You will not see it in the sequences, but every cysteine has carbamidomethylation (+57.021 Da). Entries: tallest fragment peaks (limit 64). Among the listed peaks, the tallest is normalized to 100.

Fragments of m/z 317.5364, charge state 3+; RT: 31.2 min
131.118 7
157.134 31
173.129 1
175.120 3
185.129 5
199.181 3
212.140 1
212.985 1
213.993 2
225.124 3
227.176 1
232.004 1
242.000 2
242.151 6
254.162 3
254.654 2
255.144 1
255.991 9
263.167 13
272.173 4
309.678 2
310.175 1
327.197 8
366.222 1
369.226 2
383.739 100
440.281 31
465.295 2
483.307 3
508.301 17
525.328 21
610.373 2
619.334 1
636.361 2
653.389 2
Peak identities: y1 (175.120) | y2 (272.173) | y4 (525.328) | y4++ (263.167) | y5 (653.389) | y5++ (327.197) | y6++ (383.739) | y7++ (440.281) | b2 (185.129) | y2-H2O (254.162) | y2-NH3 (255.144) | y4-NH3 (508.301) | y4-NH3++ (254.654) | y5-NH3 (636.361) | a2 (157.134) | LL-CO internal (199.181) | LL internal (227.176) | LQ internal (242.151)
Peptide: ALLQPRPR (confidence 0.99)
Mods: none; Calculated monoisotopic mass: 949.5821 Da; Mass error: +5.5 ppm

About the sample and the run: The sample was sourced from Homo sapiens. Digestion enzyme: trypsin. Fragmentation was done with HCD.